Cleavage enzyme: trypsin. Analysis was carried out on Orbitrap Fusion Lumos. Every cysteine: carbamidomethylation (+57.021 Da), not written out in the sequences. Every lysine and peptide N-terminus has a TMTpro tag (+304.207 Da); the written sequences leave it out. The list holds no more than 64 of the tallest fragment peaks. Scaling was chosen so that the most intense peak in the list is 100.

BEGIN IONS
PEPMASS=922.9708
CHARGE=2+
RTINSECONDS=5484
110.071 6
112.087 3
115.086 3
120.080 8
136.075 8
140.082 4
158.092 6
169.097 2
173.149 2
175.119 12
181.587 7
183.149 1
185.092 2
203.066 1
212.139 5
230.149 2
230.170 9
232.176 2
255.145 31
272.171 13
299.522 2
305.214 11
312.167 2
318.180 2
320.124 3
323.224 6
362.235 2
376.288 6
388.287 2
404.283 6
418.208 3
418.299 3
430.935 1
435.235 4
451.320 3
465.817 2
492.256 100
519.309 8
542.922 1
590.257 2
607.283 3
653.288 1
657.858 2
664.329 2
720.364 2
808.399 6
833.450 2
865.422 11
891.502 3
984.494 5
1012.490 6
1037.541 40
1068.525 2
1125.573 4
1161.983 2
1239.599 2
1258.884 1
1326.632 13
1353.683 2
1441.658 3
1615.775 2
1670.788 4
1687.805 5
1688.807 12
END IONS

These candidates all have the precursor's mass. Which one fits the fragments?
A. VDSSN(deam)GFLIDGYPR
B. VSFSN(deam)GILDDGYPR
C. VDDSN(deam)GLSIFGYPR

Answer A: VDSSN(deam)GFLIDGYPR. b and y ions that find a matching peak: 18 for A, 9 for B and 9 for C.

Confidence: 99%
Interpreted peaks: y4 = 492.256, y9 = 1037.541, y2-NH3 = 255.145, y2 = 272.171, y12 = 1326.632, y1 = 175.119, b6 = 865.422, cleaved tag = 305.214, imm(F) = 120.080, imm(Y) = 136.075, b2 = 519.309, b1 = 404.283, b7 = 1012.490, a1 = 376.288, b5 = 808.399, y1-NH3 = 158.092, a7 = 984.494, y3 = 435.235, b8 = 1125.573, y5 = 607.283, imm(R-NH3) = 112.087, y13 = 1441.658, int. N(deam)GF = 320.124, y3-NH3 = 418.208, y5-NH3 = 590.257, y6 = 720.364, y7 = 833.450, int. GFL = 318.180, y11 = 1239.599, b10 = 1353.683, int. DS = 203.066